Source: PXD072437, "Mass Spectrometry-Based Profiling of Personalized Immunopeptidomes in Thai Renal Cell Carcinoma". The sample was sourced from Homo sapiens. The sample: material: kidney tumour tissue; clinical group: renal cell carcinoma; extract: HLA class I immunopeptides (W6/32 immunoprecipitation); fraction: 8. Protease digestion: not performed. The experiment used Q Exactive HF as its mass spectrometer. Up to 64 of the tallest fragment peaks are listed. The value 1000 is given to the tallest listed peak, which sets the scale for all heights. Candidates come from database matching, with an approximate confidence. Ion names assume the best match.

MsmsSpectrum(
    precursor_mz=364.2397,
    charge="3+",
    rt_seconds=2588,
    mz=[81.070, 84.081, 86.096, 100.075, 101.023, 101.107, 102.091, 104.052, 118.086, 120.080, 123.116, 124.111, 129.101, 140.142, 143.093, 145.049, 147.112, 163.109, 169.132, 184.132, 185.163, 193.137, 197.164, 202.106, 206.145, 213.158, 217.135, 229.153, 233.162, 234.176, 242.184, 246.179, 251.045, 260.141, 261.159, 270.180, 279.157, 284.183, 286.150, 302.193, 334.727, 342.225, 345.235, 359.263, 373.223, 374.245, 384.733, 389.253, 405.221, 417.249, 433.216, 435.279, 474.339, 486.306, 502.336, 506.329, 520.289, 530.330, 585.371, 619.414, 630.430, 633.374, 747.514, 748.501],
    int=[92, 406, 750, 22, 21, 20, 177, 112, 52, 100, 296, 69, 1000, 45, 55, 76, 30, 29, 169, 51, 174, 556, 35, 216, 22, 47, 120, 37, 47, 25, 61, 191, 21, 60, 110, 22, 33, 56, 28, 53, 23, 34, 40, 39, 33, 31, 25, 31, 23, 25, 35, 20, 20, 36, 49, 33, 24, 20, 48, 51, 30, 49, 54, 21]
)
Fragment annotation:
- 118.086: y1
- 246.179: y2
- 359.263: y3
- 506.329: y4
- 619.414: y5
- 747.514: y6
- 213.158: b2
- 585.371: b5
- 100.075: y1-18
- 229.153: y2-17
- 284.183: b5-18^2
- 185.163: a2
- 373.223: int LMK
- 389.253: int KLF
- 486.306: int LMKL
- 502.336: int KLFI
- 520.289: int MKLF
- 84.081: imm K-17
- 86.096: imm L/I
- 101.107: imm K
- 104.052: imm M
- 120.080: imm F
Best match: VLMKLFIKV
Conf.: 0.99
PTMs: none | Elemental formula: C54H95N11O10S | Monoisotopic mass: 1089.6984 Da | Matched intensity: 38% | Order not fixed by the main ion series: V1-L2